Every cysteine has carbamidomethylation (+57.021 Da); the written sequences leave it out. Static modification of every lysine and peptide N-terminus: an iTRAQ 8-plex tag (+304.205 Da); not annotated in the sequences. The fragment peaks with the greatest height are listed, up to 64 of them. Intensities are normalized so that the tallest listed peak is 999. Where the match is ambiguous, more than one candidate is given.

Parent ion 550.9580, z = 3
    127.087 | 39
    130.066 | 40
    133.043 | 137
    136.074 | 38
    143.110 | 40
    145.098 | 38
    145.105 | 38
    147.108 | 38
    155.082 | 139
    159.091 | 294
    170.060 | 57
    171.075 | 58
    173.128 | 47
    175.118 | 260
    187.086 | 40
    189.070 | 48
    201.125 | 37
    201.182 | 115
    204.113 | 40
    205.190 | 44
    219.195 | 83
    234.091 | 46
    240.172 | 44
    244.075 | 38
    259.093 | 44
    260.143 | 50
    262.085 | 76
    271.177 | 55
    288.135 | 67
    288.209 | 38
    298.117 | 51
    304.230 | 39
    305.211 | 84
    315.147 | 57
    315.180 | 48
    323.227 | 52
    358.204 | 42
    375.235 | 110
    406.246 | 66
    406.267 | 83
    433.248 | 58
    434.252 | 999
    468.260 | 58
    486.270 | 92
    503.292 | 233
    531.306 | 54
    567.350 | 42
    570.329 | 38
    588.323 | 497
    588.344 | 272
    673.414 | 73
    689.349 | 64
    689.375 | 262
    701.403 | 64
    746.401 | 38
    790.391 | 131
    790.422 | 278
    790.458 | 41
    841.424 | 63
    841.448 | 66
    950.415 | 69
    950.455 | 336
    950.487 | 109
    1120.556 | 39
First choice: EPGICTWQSLR
Reliability: 99%
Elemental formula: C65[13C]7H115N20[15N]O21S | Mass error: +1.2 ppm | Explained intensity: 68% | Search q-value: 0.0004 | Source protein: Metalloproteinase inhibitor 1 (TIMP1, A0ABI7W0N2) | Residues: 291-301 | Taxon: Felis catus | Measured neutral mass: 1649.852 Da | Stretches of unproven order: none
Peak annotations: b1 at 434.252, b3 at 588.323, y7 at 950.455, imm W at 159.091, y6 at 790.422, y5 at 689.375, y1 at 175.118, y4 at 503.292, internal PG at 155.082, imm C(cam) at 133.043, y3 at 375.235, y4-NH3 at 486.270, intact tag at 305.211, a1 at 406.267, internal CT at 262.085, a4 at 673.414, internal TW at 288.135, b4 at 701.403, internal WQ at 315.147, y2-NH3 at 271.177, b2 at 531.306, internal SL-CO at 173.128, internal CT-CO at 234.091, y3-NH3 at 358.204, internal PG-CO at 127.087, y9 at 1120.556, internal CT-H2O at 244.075, b3-H2O at 570.329, y2 at 288.209, internal SL at 201.125

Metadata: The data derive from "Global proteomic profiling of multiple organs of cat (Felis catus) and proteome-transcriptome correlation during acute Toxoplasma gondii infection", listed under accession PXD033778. The sample under study is from Felis catus. Sample conditions: time: 7 days post-infection. Protease used: trypsin. Run on TripleTOF 5600.